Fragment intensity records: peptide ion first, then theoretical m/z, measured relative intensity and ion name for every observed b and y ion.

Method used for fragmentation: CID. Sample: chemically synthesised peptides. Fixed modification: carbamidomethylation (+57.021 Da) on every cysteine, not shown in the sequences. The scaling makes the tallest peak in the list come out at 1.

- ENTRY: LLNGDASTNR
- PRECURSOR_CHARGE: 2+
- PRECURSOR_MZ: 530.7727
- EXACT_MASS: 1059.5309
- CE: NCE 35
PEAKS
[175.119,0.11] (y1+)
[227.175,0.22] (b2+)
[289.162,0.05] (y2+)
[332.156,0.02] (y6++)
[341.218,0.09] (b3+)
[390.210,0.11] (y3+)
[398.240,0.05] (b4+)
[417.689,0.36] (y8++)
[474.231,0.19] (y9++)
[477.242,0.28] (y4+)
[513.267,0.73] (b5+)
[548.279,0.24] (y5+)
[584.304,0.07] (b6+)
[663.306,0.14] (y6+)
[671.336,0.04] (b7+)
[720.327,0.25] (y7+)
[772.384,0.02] (b8+)
[834.370,1.00] (y8+)
[886.427,0.07] (b9+)
[947.454,0.02] (y9+)
$$$$

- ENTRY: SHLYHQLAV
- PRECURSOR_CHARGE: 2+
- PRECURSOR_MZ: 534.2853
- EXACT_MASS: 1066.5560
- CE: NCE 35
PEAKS
[189.123,0.02] (y2+)
[225.098,0.06] (b2+)
[251.126,0.01] (b4++)
[284.166,0.01] (y5++)
[302.207,0.01] (y3+)
[319.656,0.01] (b5++)
[338.182,0.05] (b3+)
[365.698,0.01] (y6++)
[383.685,0.19] (b6++)
[422.240,0.01] (y7++)
[430.266,0.02] (y4+)
[440.227,0.48] (b7++)
[475.746,1.00] (b8++)
[490.769,0.01] (y8++)
[501.246,0.02] (b4+)
[567.325,0.02] (y5+)
[638.305,0.06] (b5+)
[730.388,0.05] (y6+)
[766.363,0.06] (b6+)
[843.472,0.10] (y7+)
[879.447,0.09] (b7+)
[950.484,0.03] (b8+)
[980.531,0.01] (y8+)
$$$$

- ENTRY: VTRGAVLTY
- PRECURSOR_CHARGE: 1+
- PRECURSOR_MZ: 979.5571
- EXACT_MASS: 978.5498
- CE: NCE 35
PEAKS
[283.129,0.01] (y2+)
[357.224,0.31] (b3+)
[396.213,0.04] (y3+)
[414.246,0.14] (b4+)
[485.283,0.12] (b5+)
[495.281,0.07] (y4+)
[584.352,0.32] (b6+)
[623.340,0.04] (y6+)
[697.436,0.46] (b7+)
[779.441,0.36] (y7+)
[798.483,1.00] (b8+)
[880.489,0.11] (y8+)
$$$$

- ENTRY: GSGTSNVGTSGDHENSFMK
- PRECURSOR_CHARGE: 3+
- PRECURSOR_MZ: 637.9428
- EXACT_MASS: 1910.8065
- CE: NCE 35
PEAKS
[202.082,0.01] (b3+)
[213.114,0.01] (y3++)
[256.630,0.01] (y4++)
[278.153,0.01] (y2+)
[303.130,0.02] (b4+)
[313.652,0.01] (y5++)
[378.173,0.01] (y6++)
[390.162,0.01] (b5+)
[425.222,0.01] (y3+)
[446.703,0.01] (y7++)
[504.205,0.01] (b6+)
[504.216,0.01] (y8++)
[512.254,0.01] (y4+)
[532.727,0.01] (y9++)
[579.245,0.01] (b13++)
[603.273,0.02] (b7+)
[626.297,1.00] (y5+)
[626.767,1.00] (y11++)
[643.766,0.01] (b14++)
[655.278,0.24] (y12++)
[660.295,0.01] (b8+)
[700.787,0.01] (b15++)
[744.303,0.01] (b16++)
[755.339,0.01] (y6+)
[761.342,0.01] (b9+)
[817.838,0.01] (b17++)
[848.374,0.01] (b10+)
[892.398,0.01] (y7+)
[905.396,0.01] (b11+)
[1007.425,0.01] (y8+)
[1020.423,0.01] (b12+)
[1064.447,0.01] (y9+)
[1151.479,0.01] (y10+)
[1252.526,0.01] (y11+)
[1286.524,0.01] (b14+)
[1309.548,0.01] (y12+)
[1400.567,0.01] (b15+)
$$$$

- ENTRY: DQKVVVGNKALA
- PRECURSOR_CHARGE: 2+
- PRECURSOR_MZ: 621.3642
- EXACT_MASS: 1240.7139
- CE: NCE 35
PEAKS
[203.139,0.03] (y2+)
[244.093,0.14] (b2+)
[274.176,0.01] (y3+)
[287.171,0.01] (y6++)
[335.200,0.01] (b6++)
[363.711,0.01] (b7++)
[372.188,0.12] (b3+)
[386.240,0.01] (y8++)
[402.271,0.05] (y4+)
[471.256,0.50] (b4+)
[499.821,0.29] (y10++)
[516.314,0.05] (y5+)
[520.298,0.37] (b10++)
[563.851,1.00] (y11++)
[570.325,0.41] (b5+)
[573.336,0.53] (y6+)
[576.840,0.82] (b11++)
[669.393,0.47] (b6+)
[672.404,0.46] (y7+)
[726.414,0.05] (b7+)
[771.472,0.75] (y8+)
[840.457,0.06] (b8+)
[870.541,0.40] (y9+)
[968.552,0.10] (b9+)
[998.636,0.09] (y10+)
[1039.589,0.09] (b10+)
[1152.674,0.01] (b11+)
$$$$

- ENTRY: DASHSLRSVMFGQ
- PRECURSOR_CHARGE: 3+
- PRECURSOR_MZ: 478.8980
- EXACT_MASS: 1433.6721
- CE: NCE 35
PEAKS
[147.076,0.09] (y1+)
[187.071,0.05] (b2+)
[204.098,0.05] (y2+)
[206.085,0.01] (b4++)
[249.601,0.01] (b5++)
[274.103,0.01] (b3+)
[306.143,0.01] (b6++)
[351.166,0.06] (y3+)
[384.193,0.02] (b7++)
[411.162,0.01] (b4+)
[412.708,0.02] (y7++)
[427.709,0.04] (b8++)
[498.194,0.01] (b5+)
[542.764,0.34] (b10++)
[581.275,0.01] (y5+)
[581.295,0.01] (y10++)
[616.298,0.62] (b11++)
[644.809,1.00] (b12++)
[660.330,0.02] (y12++)
[668.307,0.01] (y6+)
[767.379,0.01] (b7+)
[824.408,0.01] (y7+)
[854.411,0.01] (b8+)
[953.480,0.01] (b9+)
[1084.520,0.01] (b10+)
$$$$

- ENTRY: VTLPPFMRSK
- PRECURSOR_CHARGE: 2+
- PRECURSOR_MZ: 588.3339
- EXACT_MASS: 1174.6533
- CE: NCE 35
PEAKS
[201.123,0.01] (b2+)
[234.145,0.01] (y2+)
[314.207,0.01] (b3+)
[334.681,0.01] (y5++)
[383.207,0.05] (y6++)
[390.246,0.01] (y3+)
[411.260,0.01] (b4+)
[431.734,1.00] (y7++)
[471.765,0.01] (b8++)
[488.276,0.18] (y8++)
[508.313,0.02] (b5+)
[515.281,0.01] (b9++)
[521.286,0.01] (y4+)
[538.800,0.03] (y9++)
[655.381,0.01] (b6+)
[668.355,0.05] (y5+)
[765.408,0.12] (y6+)
[786.422,0.01] (b7+)
[862.460,0.43] (y7+)
[942.523,0.01] (b8+)
[975.544,0.03] (y8+)
[1029.555,0.01] (b9+)
[1076.592,0.01] (y9+)
$$$$

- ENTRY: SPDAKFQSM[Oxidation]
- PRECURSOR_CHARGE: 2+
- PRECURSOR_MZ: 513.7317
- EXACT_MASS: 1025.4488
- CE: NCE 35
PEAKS
[166.053,0.28] (y1+)
[185.092,0.18] (b2+)
[250.129,0.01] (b5++)
[253.085,0.52] (y2+)
[300.119,0.22] (b3+)
[323.663,0.01] (b6++)
[364.176,0.07] (y6++)
[371.156,0.23] (b4+)
[381.144,0.10] (y3+)
[387.693,0.02] (b7++)
[421.689,0.08] (y7++)
[431.209,0.14] (b8++)
[470.216,1.00] (y8++)
[499.251,0.31] (b5+)
[528.212,0.13] (y4+)
[646.320,0.13] (b6+)
[656.307,0.44] (y5+)
[727.344,0.31] (y6+)
[774.378,0.65] (b7+)
[842.371,0.55] (y7+)
[861.410,0.46] (b8+)
[939.424,0.02] (y8+)
$$$$

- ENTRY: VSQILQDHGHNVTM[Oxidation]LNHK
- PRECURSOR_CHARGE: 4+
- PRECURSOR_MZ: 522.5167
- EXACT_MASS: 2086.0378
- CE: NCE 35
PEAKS
[171.104,0.01] (y4+++)
[187.108,0.06] (b2+)
[220.116,0.01] (y5+++)
[256.153,0.01] (y4++)
[284.172,0.01] (y2+)
[315.166,0.02] (b3+)
[324.836,0.01] (y8+++)
[370.522,0.01] (y9+++)
[380.195,0.03] (y6++)
[389.529,0.01] (y10+++)
[398.215,0.01] (y3+)
[410.539,0.01] (b11+++)
[428.250,0.05] (b4+)
[429.729,0.01] (y7++)
[435.216,0.04] (y11+++)
[443.562,0.06] (b12+++)
[461.243,0.01] (b8++)
[473.558,0.02] (y12+++)
[477.244,0.02] (b13+++)
[486.750,0.01] (y8++)
[511.299,0.06] (y4+)
[516.244,0.03] (y13+++)
[526.256,0.01] (b14+++)
[541.334,0.01] (b5+)
[583.790,0.01] (y10++)
[615.305,0.03] (b11++)
[647.651,0.01] (b17+++)
[652.320,0.11] (y11++)
[658.334,0.07] (y5+)
[663.330,1.00] (y17+++)
[669.393,0.01] (b6+)
[709.833,0.01] (y12++)
[715.363,0.01] (b13++)
[759.382,0.05] (y6+)
[773.863,0.01] (y13++)
[784.420,0.01] (b7+)
[788.880,0.01] (b14++)
[830.405,0.05] (y14++)
[845.422,0.01] (b15++)
[858.450,0.01] (y7+)
[886.947,0.03] (y15++)
[902.444,0.01] (b16++)
[972.493,0.01] (y8+)
[978.500,0.01] (b9+)
[994.492,0.01] (y17++)
[1109.552,0.01] (y9+)
[1166.573,0.01] (y10+)
$$$$

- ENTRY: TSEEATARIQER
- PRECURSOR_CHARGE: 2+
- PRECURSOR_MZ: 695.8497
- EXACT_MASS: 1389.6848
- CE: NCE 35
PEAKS
[304.162,0.11] (y2+)
[318.130,0.02] (b3+)
[386.725,0.09] (y6++)
[432.220,0.16] (y3+)
[437.249,0.05] (y7++)
[447.172,0.06] (b4+)
[472.767,0.67] (y8++)
[480.243,0.05] (b9++)
[518.209,0.06] (b5+)
[537.289,1.00] (y9++)
[544.273,0.03] (b10++)
[545.304,0.26] (y4+)
[601.810,0.19] (y10++)
[619.257,0.03] (b6+)
[645.326,0.11] (y11++)
[690.294,0.01] (b7+)
[701.405,0.02] (y5+)
[772.442,0.06] (y6+)
[846.395,0.15] (b8+)
[873.490,0.06] (y7+)
[944.527,0.02] (y8+)
[959.479,0.13] (b9+)
[1073.570,0.01] (y9+)
[1087.538,0.14] (b10+)
[1216.580,0.74] (b11+)
[1289.644,0.01] (y11+)
$$$$

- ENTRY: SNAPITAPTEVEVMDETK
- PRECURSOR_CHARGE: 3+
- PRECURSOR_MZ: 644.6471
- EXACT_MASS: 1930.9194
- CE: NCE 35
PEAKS
[202.082,0.09] (b2+)
[248.160,0.01] (y2+)
[273.119,0.15] (b3+)
[312.139,0.01] (y5++)
[361.673,0.01] (y6++)
[370.172,0.01] (b4+)
[377.203,0.01] (y3+)
[426.194,0.01] (y7++)
[475.729,0.02] (y8++)
[483.256,0.04] (b5+)
[492.230,0.05] (y4+)
[584.304,0.04] (b6+)
[590.774,0.01] (y10++)
[623.271,0.07] (y5+)
[655.341,0.07] (b7+)
[674.819,0.07] (y12++)
[722.339,0.05] (y6+)
[725.343,0.07] (y13++)
[752.394,0.01] (b8+)
[830.411,1.00] (y15++)
[851.382,0.05] (y7+)
[853.441,0.01] (b9+)
[865.930,0.38] (y16++)
[922.951,0.01] (y17++)
[950.450,0.02] (y8+)
[982.484,0.03] (b10+)
[1079.493,0.01] (y9+)
[1081.552,0.01] (b11+)
[1180.540,0.01] (y10+)
[1210.595,0.02] (b12+)
[1277.593,0.01] (y11+)
[1309.663,0.01] (b13+)
[1348.630,0.01] (y12+)
[1440.704,0.01] (b14+)
[1449.678,0.01] (y13+)
$$$$

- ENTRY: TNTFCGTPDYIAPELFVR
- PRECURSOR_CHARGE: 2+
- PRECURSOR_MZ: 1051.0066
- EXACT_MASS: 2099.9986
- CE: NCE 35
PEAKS
[317.146,0.01] (b3+)
[421.256,0.06] (y3+)
[464.214,0.01] (b4+)
[534.340,0.06] (y4+)
[554.313,0.01] (y9++)
[624.245,0.01] (b5+)
[660.353,0.01] (y11++)
[663.382,0.04] (y5+)
[681.266,0.02] (b6+)
[739.388,0.01] (y13++)
[760.435,0.81] (y6+)
[782.314,0.10] (b7+)
[819.403,0.02] (y14++)
[831.472,0.65] (y7+)
[892.937,0.05] (y15++)
[943.461,0.07] (y16++)
[944.556,0.14] (y8+)
[994.393,0.05] (b9+)
[1107.620,0.12] (y9+)
[1157.457,0.04] (b10+)
[1222.647,0.02] (y10+)
[1270.541,0.14] (b11+)
[1319.699,1.00] (y11+)
[1341.578,0.23] (b12+)
[1420.747,0.06] (y12+)
[1438.631,0.01] (b13+)
[1477.769,0.14] (y13+)
[1567.673,0.02] (b14+)
[1637.799,0.08] (y14+)
[1680.757,0.04] (b15+)
[1784.868,0.01] (y15+)
[1827.826,0.02] (b16+)
[1926.894,0.03] (b17+)
$$$$

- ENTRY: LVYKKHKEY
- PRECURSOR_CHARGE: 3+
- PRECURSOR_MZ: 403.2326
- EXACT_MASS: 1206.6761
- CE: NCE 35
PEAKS
[182.081,0.01] (y1+)
[213.160,0.03] (b2+)
[288.642,0.02] (y4++)
[311.124,0.04] (y2+)
[352.690,0.01] (y5++)
[376.223,0.02] (b3+)
[385.240,1.00] (b6++)
[416.737,0.01] (y6++)
[439.219,0.01] (y3+)
[449.287,0.01] (b7++)
[498.269,0.43] (y7++)
[513.808,0.01] (b8++)
[547.803,0.12] (y8++)
[576.278,0.01] (y4+)
[632.413,0.01] (b5+)
[704.373,0.01] (y5+)
[832.468,0.01] (y6+)
$$$$

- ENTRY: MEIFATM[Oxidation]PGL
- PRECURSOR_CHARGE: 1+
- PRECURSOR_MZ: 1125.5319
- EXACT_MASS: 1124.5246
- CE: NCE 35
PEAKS
[374.174,0.01] (b3+)
[433.212,0.07] (y4+)
[521.243,0.05] (b4+)
[534.259,0.04] (y5+)
[592.280,0.02] (b5+)
[605.296,0.04] (y6+)
[693.328,0.11] (b6+)
[752.365,0.12] (y7+)
[840.363,1.00] (b7+)
[865.449,0.05] (y8+)
[937.416,0.02] (b8+)
[994.437,0.09] (b9+)
[994.491,0.09] (y9+)
$$$$